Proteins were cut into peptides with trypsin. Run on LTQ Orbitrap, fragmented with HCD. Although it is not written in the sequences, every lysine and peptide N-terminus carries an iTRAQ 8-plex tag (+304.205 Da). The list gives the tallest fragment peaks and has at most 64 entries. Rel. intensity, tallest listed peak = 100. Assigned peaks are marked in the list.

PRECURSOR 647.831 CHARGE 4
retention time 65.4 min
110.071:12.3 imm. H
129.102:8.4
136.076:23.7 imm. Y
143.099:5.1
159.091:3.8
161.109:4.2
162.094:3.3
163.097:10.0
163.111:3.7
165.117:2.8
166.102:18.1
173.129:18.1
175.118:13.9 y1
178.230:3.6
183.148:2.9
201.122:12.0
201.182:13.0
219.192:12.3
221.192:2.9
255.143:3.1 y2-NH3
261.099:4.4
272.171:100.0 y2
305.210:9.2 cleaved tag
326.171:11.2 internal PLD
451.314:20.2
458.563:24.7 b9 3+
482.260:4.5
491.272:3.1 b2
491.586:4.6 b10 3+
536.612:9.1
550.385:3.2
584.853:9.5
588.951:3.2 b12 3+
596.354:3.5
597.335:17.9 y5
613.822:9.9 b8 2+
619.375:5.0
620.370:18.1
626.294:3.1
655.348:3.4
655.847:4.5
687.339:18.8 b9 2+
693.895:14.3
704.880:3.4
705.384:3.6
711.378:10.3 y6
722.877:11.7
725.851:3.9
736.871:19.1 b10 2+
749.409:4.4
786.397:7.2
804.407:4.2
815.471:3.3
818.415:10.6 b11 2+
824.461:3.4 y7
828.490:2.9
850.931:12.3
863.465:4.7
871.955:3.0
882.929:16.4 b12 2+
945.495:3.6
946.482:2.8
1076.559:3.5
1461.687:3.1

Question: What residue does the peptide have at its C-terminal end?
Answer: It is arginine (R).

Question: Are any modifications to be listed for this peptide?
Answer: Yes, the peptide bears oxidation on M9.

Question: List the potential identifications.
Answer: {"EGALHREEM(ox)VYELNPLDPR": "confident"}

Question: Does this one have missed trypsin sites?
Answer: Cleavage did not occur after R6; the total is 1.

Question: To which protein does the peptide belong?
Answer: Complement component 4A (C4A, A0AAA9S3H4), residues 935 to 953.

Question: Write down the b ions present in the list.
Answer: b2, b8, b9, b10, b11 and b12.